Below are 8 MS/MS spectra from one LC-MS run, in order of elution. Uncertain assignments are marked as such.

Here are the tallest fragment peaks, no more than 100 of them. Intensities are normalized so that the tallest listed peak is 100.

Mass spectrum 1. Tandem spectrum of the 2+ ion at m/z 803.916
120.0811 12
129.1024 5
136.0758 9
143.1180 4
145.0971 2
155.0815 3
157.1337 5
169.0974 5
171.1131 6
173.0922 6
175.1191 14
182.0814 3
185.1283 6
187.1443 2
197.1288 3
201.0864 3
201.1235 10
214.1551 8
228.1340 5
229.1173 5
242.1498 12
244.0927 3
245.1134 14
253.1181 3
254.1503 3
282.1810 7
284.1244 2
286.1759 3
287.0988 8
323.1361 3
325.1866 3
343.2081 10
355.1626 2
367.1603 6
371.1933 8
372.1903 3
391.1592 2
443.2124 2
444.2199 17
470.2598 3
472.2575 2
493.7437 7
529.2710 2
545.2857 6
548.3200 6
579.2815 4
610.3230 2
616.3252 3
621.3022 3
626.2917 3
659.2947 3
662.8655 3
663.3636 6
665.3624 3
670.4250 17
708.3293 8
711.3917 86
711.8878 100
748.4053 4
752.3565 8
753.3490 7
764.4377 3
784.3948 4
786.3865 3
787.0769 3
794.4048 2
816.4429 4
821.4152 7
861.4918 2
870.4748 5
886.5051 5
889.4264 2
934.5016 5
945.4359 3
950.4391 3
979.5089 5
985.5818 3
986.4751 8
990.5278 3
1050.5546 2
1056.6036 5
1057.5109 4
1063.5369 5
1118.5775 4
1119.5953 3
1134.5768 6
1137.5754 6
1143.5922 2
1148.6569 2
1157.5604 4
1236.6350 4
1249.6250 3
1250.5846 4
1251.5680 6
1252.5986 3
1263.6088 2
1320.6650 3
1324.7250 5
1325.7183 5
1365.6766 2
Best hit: [Carbamidomethyl]-ALEVSAYSLAPLC[Carbamidomethyl]R
Estimated confidence: less likely
Explained peaks: 175.1191 is y1, 242.1498 is b2, 136.0758 is imm. Y, 371.1933 is b3, 214.1551 is a2, 545.2857 is y4, 1137.5754 is y10, 979.5089 is y8, 816.4429 is y7, 1236.6350 is y11, 616.3252 is y5, 470.2598 is b4, 1050.5546 is y9, 610.3230 is b6-H2O, 1365.6766 is y12

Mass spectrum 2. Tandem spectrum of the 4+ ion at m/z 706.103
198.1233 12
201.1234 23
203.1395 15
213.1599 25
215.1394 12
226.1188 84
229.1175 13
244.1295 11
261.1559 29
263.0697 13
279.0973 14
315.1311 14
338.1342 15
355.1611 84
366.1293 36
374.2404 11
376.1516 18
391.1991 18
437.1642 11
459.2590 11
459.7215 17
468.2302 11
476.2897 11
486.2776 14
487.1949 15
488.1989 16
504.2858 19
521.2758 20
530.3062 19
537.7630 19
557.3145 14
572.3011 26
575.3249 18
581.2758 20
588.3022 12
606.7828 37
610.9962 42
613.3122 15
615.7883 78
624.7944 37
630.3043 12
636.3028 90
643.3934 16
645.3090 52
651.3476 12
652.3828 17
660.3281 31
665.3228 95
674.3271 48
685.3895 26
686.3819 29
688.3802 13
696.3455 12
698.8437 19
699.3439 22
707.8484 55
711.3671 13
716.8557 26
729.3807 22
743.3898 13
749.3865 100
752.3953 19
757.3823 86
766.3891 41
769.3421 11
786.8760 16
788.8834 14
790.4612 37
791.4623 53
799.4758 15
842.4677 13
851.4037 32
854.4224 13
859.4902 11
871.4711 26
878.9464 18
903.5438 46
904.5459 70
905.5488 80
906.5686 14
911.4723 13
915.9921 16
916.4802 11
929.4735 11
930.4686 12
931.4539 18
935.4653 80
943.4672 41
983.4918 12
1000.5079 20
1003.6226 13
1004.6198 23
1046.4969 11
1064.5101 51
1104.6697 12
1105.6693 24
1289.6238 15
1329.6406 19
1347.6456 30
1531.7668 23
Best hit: AIPNTHLVMHGSSSVPQEWLDM[Oxidation]INK at M+1
Estimated confidence: highly likely
Explained peaks: 749.3865 is y6, 636.3028 is y5, 757.3823 is b15-H2O++, 355.1611 is internal PQE, 935.4653 is y7, 707.8484 is b14-H2O++, 645.3090 is y10++, 1064.5101 is y8, 943.4672 is b18++, 766.3891 is b15++, 261.1559 is y2, 716.8557 is b14++, 871.4711 is y7-CH4SO, 572.3011 is y5-CH4SO, 685.3895 is y6-CH4SO, 1531.7668 is b15, 1000.5079 is y8-CH4SO, 521.2758 is y4, 376.1516 is internal LDM[Oxidation], 878.9464 is b17++, 459.7215 is y7-NH3++, 613.3122 is y10-CH4SO++, 1289.6238 is y10, 374.2404 is y3, 1046.4969 is y8-H2O, 244.1295 is y2-NH3

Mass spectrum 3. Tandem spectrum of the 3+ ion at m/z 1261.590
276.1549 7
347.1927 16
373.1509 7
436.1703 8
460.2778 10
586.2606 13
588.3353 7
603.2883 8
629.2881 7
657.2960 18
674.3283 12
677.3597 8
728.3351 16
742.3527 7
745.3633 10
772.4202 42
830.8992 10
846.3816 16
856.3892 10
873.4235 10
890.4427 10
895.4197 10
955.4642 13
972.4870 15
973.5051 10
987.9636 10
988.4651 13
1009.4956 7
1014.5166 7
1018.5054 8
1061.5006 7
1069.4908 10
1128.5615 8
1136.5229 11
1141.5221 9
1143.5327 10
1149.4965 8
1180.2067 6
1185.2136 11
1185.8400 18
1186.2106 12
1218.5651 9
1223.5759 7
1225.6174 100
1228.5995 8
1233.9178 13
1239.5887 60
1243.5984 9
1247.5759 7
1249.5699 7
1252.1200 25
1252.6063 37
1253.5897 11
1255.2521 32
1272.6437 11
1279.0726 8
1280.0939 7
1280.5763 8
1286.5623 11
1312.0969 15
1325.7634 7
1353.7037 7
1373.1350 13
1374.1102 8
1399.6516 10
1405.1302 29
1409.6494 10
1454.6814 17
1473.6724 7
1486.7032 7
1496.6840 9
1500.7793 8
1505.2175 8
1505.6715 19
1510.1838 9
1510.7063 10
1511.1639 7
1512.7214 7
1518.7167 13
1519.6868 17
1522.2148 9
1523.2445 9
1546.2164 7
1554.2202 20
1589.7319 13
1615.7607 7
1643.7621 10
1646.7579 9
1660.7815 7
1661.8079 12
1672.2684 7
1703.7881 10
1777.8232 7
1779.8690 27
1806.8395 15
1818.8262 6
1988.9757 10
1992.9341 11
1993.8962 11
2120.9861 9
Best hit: AGVFNNAAQVWNHSFYWQ[Deamidated]C[Carbamidomethyl]MKPGGGGAPTGELAEK at M+2
Estimated confidence: highly likely
Explained peaks: 1255.2521 is precursor-NH3+++, 1405.1302 is b25++, 1554.2202 is y28++, 657.2960 is b7-NH3, 1454.6814 is y26++, 347.1927 is y3, 728.3351 is b8-NH3, 972.4870 is b10, 1312.0969 is y24++, 1806.8395 is b16, 955.4642 is b10-NH3, 1518.7167 is y27++, 988.4651 is b17-NH3++, 1589.7319 is y29++, 586.2606 is b6-NH3, 674.3283 is b7, 1185.2136 is y32+++, 1992.9341 is b17, 1069.4908 is y20++, 873.4235 is b9, 1703.7881 is y31++, 856.3892 is b9-NH3, 895.4197 is b16-NH3++, 1409.6494 is b13, 1643.7621 is b15, 460.2778 is y4, 745.3633 is b8, 987.9636 is y19++, 1496.6840 is b14, 1510.1838 is y27-NH3++, 1141.5221 is b11-NH3, 1646.7579 is y30++, 603.2883 is b6, 1223.5759 is y14-NH3, 1061.5006 is b18++, 276.1549 is y2

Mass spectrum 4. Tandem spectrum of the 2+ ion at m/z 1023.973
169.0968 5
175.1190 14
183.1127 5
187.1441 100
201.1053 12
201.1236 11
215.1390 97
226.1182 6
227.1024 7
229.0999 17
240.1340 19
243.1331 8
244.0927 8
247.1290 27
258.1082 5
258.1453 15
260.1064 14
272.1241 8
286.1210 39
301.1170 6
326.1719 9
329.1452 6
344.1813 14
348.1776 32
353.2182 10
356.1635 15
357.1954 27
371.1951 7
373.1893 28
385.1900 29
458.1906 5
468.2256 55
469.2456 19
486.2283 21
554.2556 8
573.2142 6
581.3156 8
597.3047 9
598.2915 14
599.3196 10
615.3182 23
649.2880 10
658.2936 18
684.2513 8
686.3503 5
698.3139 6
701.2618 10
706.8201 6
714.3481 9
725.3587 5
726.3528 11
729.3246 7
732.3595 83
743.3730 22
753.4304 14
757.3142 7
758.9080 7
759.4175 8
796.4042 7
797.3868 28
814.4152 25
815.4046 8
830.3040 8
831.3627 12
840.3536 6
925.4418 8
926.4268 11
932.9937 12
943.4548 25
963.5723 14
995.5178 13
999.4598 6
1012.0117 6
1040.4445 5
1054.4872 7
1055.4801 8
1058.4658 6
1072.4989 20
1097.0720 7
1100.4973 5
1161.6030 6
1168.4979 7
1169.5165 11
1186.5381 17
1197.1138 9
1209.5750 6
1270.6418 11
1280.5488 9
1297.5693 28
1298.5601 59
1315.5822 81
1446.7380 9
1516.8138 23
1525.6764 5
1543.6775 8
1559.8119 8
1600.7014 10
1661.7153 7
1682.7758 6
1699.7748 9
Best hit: none found

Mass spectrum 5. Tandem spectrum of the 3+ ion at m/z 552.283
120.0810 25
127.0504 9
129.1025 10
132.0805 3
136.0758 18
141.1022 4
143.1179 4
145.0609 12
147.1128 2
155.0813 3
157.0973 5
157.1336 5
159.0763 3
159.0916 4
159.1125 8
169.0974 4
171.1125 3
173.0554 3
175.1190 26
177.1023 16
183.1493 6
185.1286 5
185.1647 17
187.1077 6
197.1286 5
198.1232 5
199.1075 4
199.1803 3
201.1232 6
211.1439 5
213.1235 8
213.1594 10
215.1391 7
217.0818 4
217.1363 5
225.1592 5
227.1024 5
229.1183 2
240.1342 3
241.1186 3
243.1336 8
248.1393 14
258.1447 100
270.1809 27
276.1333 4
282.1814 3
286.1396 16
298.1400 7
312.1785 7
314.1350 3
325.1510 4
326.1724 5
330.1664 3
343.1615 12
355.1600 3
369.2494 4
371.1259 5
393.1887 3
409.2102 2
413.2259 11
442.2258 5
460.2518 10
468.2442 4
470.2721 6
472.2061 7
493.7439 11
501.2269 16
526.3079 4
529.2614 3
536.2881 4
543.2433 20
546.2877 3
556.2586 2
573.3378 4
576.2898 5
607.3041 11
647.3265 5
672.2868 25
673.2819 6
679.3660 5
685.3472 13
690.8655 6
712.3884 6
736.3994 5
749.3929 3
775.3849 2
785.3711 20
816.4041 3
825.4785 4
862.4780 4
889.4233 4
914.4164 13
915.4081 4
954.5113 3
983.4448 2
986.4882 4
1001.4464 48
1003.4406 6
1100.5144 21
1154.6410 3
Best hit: no peptide assigned

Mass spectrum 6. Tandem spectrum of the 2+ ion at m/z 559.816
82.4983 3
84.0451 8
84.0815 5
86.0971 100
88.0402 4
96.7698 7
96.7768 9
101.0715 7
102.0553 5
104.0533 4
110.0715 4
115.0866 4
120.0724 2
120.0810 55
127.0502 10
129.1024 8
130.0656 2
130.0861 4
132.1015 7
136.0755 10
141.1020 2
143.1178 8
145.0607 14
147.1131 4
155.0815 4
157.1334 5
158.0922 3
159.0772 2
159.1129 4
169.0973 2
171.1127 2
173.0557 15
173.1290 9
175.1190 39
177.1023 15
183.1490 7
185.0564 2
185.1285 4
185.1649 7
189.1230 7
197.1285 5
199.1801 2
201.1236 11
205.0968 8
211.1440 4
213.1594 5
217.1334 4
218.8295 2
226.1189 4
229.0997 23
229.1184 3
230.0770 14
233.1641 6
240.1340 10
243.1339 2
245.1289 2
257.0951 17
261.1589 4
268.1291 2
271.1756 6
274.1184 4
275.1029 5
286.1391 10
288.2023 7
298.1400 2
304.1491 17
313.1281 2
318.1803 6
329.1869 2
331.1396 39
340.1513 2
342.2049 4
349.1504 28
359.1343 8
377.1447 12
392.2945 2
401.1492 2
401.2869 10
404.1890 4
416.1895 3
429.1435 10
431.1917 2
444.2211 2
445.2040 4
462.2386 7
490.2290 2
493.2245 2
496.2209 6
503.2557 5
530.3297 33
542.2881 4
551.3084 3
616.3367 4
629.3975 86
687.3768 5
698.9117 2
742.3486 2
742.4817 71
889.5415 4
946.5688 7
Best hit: unassigned

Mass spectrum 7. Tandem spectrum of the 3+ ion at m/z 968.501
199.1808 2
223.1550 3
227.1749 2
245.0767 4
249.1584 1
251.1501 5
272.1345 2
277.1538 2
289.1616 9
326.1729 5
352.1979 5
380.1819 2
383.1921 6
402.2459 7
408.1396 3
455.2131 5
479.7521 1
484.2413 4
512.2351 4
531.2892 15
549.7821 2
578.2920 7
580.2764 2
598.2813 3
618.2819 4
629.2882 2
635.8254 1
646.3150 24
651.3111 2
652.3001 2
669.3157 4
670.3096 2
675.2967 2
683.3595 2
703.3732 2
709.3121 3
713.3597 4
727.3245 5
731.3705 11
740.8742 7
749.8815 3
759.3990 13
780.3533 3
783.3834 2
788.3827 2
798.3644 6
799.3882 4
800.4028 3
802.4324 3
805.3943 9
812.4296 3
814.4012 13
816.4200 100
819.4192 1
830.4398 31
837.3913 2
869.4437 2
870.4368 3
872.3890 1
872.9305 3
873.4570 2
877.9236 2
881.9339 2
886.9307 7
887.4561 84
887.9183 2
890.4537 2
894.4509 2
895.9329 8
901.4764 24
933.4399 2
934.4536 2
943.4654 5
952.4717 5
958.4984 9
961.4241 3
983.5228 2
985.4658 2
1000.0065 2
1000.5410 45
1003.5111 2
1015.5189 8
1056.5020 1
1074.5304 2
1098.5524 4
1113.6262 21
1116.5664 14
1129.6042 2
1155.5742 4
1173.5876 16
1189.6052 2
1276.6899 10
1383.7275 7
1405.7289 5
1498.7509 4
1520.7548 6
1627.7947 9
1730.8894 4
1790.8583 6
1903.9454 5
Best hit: unknown

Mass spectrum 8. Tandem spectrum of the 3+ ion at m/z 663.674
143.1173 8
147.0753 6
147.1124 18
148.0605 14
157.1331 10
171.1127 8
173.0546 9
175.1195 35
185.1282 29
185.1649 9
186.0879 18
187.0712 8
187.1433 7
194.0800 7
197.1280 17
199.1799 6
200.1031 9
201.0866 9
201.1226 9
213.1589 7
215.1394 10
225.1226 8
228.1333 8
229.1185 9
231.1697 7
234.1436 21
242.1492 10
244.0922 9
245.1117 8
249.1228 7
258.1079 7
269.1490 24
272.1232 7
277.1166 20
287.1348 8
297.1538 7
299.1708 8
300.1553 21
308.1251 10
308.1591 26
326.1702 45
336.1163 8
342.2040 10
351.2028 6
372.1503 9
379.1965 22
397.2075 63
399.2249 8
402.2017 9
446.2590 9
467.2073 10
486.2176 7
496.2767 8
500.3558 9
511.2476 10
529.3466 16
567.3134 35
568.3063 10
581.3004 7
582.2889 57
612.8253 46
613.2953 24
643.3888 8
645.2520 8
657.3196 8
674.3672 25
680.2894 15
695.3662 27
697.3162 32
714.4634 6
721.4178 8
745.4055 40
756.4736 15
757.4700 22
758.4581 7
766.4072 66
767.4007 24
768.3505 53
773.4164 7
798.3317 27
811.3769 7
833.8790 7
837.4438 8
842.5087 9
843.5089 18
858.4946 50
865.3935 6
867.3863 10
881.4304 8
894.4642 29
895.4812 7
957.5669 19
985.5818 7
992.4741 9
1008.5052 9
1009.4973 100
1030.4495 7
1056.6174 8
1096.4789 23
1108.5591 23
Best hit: FEVYAEQYVLAIDVEAK at M+2
Estimated confidence: highly likely
Explained peaks: 858.4946 is y8, 745.4055 is y7, 674.3672 is y6, 277.1166 is b2, 957.5669 is y9, 147.1124 is y1, 867.3863 is b7, 446.2590 is y4, 201.1226 is y2-NH3, 249.1228 is a2, 1030.4495 is b8

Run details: Conditions of this sample: organism: Synechococcus; treatment: cyanophage infection. Protein digestion was performed with trypsin. Acquired on Q Exactive with HCD.